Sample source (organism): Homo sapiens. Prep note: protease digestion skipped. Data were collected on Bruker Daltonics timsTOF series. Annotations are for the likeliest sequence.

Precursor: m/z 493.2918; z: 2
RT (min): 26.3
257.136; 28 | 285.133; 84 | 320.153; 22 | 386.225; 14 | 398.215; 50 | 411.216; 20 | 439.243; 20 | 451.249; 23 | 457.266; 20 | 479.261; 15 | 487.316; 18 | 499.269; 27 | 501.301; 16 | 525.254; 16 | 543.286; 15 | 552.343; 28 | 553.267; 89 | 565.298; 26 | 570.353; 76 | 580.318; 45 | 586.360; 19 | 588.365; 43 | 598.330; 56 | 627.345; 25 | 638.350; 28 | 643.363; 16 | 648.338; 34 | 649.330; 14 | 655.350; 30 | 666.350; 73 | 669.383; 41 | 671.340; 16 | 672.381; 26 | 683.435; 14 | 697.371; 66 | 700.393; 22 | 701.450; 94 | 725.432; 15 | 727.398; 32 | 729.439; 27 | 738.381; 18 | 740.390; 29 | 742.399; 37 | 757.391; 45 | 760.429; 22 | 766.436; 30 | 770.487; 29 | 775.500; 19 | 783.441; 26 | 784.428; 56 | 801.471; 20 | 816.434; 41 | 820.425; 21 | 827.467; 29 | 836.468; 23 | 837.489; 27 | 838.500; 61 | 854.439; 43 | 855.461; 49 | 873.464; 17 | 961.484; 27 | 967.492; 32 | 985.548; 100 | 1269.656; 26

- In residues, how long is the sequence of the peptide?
  The peptide has 9 residues.

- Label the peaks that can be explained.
  487.316: y5+ | 588.365: y6+ | 701.450: y7+ | 838.500: y8+ | 285.133: b2+ | 398.215: b3+ | 499.269: b4+ | 598.330: b5+ | 655.350: b6+ | 783.441: b7+ | 570.353: y6-H2O+ | 683.435: y7-H2O+ | 580.318: b5-H2O+ | 836.468: b8-H2O+ | 257.136: a2+

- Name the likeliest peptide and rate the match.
  FHITVGKAI
P(correct): 99%

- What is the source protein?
  Endoplasmic reticulum-Golgi intermediate compartment protein 2 (ERGIC2, Q96RQ1), residues 185 to 193.